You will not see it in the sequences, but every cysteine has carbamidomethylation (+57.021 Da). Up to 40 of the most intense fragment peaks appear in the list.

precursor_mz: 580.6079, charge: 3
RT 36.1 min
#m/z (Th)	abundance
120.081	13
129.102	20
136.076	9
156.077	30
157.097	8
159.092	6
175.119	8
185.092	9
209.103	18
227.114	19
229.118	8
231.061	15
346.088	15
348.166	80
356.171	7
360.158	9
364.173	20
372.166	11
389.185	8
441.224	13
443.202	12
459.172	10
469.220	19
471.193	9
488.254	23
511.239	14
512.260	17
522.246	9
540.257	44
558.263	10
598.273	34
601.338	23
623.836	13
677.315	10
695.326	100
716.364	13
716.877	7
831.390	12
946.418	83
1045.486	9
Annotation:
y1	156.077
y2	227.114
y3	364.173
y4	511.239
y5	598.273
y6	695.326
y6 2+	348.166
b3	389.185
b4	488.254
b5	601.338
b6	716.364
b7	831.390
b8	946.418
b9	1045.486
y2-H2O	209.103
y6-H2O	677.315
internal PS-CO	157.097
internal PS	185.092
internal EV	229.118
internal DD	231.061
internal DDD	346.088
internal FHA	356.171
internal MEV	360.158
internal SFH	372.166
internal SFHA	443.202
internal IDDD	459.172
internal PSFH	469.220
internal PSFHA	540.257
imm F	120.081
ID: KMEVIDDDVPSFHAH 99%
PTMs: none; Calculated monoisotopic mass: 1738.7985 Da; Cleavages seen: 12 of 14; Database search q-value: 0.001; From protein: Beta-crystallin B2 (CRYBB2, P02522); Position in protein: 121-135; Protein's organism: Bos taurus; Observed mass: 1738.802 Da; Termini: one end was not made by the enzyme; Order taken from the database: K1-E3

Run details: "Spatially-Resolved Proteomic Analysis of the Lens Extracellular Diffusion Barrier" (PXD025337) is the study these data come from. Origin (species): Bos taurus. Sample conditions: material: lens cortex (laser capture microdissected). Protease for the digest: trypsin. Mass spectrometer: Q Exactive Plus. Fragmentation method: HCD.